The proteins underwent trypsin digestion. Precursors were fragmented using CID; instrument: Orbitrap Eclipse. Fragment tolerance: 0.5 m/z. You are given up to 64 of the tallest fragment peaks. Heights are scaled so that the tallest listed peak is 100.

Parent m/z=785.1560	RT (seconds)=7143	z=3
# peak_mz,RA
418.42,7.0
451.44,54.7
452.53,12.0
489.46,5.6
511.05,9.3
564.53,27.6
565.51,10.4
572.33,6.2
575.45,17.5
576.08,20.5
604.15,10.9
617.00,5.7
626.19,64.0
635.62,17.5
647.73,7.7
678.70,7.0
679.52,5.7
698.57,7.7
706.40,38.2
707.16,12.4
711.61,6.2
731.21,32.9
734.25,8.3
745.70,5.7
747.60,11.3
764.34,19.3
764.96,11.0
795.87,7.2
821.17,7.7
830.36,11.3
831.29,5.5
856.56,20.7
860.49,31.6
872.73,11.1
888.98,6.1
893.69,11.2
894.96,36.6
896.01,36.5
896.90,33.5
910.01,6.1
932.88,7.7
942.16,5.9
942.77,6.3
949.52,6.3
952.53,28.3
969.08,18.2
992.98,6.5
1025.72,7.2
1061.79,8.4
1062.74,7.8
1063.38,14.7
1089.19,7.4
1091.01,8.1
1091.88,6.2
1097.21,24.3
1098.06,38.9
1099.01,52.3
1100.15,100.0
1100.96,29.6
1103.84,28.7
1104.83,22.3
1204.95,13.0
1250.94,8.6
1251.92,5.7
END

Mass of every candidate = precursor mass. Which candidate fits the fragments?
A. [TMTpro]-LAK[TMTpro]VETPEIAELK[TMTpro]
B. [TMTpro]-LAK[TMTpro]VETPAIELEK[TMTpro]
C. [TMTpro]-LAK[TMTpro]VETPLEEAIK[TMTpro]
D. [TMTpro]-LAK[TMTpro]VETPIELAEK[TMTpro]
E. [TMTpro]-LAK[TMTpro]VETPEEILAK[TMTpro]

(C)
b and y ions that find a matching peak: 17 for A, 13 for B, 20 for C, 16 for D and 14 for E.

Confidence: 0.99
What each peak is:
* 418.42 = b1
* 451.44 = y1
* 452.53 = y1 isotope
* 489.46 = b2
* 511.05 = b4^2
* 564.53 = y2
* 565.51 = y2 isotope
* 575.45 = b5^2
* 626.19 = b6^2
* 635.62 = y3
* 731.21 = b8^2
* 747.60 = y4-NH3
* 795.87 = b9^2
* 860.49 = b10^2
* 893.69 = y5
* 952.53 = b12^2
* 969.08 = y12^2
* 1103.84 = y7
* 1104.83 = y7 isotope
* 1204.95 = y8
* 1250.94 = b6
* 1251.92 = b6 isotope